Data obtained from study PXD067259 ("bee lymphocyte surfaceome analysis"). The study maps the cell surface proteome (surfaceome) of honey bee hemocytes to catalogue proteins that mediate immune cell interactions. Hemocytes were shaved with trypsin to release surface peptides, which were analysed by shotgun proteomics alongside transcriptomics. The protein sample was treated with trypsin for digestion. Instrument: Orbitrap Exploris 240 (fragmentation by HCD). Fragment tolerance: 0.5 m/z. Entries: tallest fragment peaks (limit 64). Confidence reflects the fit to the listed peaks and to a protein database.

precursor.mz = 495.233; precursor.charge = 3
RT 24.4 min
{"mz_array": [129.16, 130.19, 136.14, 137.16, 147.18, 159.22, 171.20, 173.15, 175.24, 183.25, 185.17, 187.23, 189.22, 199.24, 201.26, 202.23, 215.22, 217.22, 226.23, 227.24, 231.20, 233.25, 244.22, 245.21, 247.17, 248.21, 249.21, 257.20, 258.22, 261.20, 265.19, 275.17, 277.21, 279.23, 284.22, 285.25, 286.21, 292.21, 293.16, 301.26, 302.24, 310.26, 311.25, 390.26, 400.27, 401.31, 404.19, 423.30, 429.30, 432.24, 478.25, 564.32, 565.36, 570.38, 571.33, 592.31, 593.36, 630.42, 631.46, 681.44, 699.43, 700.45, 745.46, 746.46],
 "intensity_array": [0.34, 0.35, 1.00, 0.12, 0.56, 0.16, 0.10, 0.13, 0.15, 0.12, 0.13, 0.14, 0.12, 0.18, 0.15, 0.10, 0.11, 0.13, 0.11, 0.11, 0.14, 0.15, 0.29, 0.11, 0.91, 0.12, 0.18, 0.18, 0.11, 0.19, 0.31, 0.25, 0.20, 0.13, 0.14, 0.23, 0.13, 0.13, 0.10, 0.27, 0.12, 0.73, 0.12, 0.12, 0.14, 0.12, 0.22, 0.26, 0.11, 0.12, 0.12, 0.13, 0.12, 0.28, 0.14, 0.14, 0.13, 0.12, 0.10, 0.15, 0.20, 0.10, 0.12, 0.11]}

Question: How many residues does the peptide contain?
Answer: 13 amino acid residues.

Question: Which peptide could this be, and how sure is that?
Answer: HFSGYFDTEVGPK
Probability correct: 0.99

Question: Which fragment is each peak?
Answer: y1-H2O+ 129.16, y1-NH3+ 130.19, Y immonium 136.14, y1+ 147.18, y2-H2O+ 226.23, y2+ 244.22, a2+ 257.20, y5++ 265.19, b2+ 285.25, y3+ 301.26, y4+ 400.27, b4+ 429.30, b8++ 478.25, b5+ or b10++ 592.31, y6+ 630.42, y7+ 745.46

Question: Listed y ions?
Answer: y1, y2, y3, y4, y5, y6 and y7.

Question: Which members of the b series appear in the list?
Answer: b2, b4 and b8.

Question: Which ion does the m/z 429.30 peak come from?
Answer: At m/z 429.30: b4+, corresponding to the first 4 residues (HFSG), charge 1+.

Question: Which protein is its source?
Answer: Enolase-phosphatase E1 (LOC411809, A0A7M7L4F2), residues 178 to 190.